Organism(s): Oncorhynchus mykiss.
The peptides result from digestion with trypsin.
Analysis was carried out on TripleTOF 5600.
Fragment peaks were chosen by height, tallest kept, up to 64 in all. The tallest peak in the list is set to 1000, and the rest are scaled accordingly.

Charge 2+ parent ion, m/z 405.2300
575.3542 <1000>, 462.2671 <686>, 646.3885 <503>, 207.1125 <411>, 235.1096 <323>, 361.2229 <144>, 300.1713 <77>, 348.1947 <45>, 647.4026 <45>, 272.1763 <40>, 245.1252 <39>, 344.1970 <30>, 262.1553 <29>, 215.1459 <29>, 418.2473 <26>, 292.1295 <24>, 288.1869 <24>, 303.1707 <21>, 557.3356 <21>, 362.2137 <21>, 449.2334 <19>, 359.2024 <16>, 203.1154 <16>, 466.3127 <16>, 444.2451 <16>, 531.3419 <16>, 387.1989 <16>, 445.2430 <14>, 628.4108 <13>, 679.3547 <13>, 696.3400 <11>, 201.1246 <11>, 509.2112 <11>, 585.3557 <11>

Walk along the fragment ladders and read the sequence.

Converting the precursor at m/z 405.2300 (2+) to neutral mass gives 808.445 Da.

In the y series, reading runs from the C-terminus and begins at water plus a proton (19.018):
y2 262.1553: +243.1375 = a gap that fits D + K, or R + S (order open)
y3 361.2229: +99.0676 = V
y4 462.2671: +101.0442 = T
y5 575.3542: +113.0871 = L/I
y6 646.3885: +71.0343 = A
Gap from the last y ion to MH+: 163.06 = Y

b series, N-terminal end first, starting from the mass of a proton (1.007):
b2 235.1096: +234.1023 = a gap that fits A + Y, or F + S, or H + P (order open)
b3 348.1947: +113.0851 = L/I
b4 449.2334: +101.0387 = T
Last b ion to MH+ minus water: 342.21 = an open gap

The steps fix YALTV{243.1375}, where a mass stands for residues that they leave open. Each L may be isoleucine.

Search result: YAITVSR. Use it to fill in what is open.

243.1375 = SR (calculated 243.133)
The whole peptide comes to 808.444 Da, against 808.445 measured.

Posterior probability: 0.99
Annotated peaks: internal-TV 201.1246, a2 207.1125, b2 235.1096, y2-NH3 245.1252, y2 262.1553, y3-NH3 344.1970, b3 348.1947, y3 361.2229, y4-NH3 445.2430, b4 449.2334, y4 462.2671, y5-H2O 557.3356, y5 575.3542, y6 646.3885